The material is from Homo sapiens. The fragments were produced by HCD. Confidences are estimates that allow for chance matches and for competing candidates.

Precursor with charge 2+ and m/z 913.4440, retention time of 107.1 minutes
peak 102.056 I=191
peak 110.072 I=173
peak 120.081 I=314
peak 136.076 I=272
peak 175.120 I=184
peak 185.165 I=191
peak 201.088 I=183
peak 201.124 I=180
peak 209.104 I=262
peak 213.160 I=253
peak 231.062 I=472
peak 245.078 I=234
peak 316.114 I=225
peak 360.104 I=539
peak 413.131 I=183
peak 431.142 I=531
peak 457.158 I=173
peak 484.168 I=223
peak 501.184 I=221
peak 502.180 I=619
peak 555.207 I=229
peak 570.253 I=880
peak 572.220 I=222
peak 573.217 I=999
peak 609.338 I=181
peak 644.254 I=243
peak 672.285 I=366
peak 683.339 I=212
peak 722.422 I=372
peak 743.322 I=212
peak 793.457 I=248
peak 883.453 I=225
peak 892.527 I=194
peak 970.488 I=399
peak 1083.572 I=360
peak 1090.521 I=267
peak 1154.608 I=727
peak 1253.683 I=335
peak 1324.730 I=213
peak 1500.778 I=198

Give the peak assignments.
y5 570.253
y6 +I 683.339
y8 +SL 883.453
y9 +S 970.488
y10 +L 1083.572
y11 +A 1154.608
y12 +V 1253.683
b2 +DD 231.062
b3 +E 360.104
b4 +A 431.142
b5 +A 502.180
b6 +A 573.217
b7 +V 672.285
b8 +A 743.322
b4-H2O 413.131
b5-H2O 484.168
b6-H2O 555.207
int. EA 201.088
int. LS 201.124
int. HA 209.104
int. DE 245.078
int. DEA 316.114
imm E 102.056
imm H 110.072

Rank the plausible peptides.
DDEAAAVALSSLIHALDD
Certainty: 99%
Next best: none

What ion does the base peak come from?
The peak at m/z 573.217 is assigned to b6, which represents the first 6 residues (DDEAAA), charge 1+.

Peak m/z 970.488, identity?
Identity of m/z 970.488: y9 - the last 9 residues (SSLIHALDD), charge 1+.

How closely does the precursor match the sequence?
The deviation from the calculated m/z of 913.4443 is -0.4 ppm.

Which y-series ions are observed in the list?
y5, y6, y8, y9, y10, y11 and y12.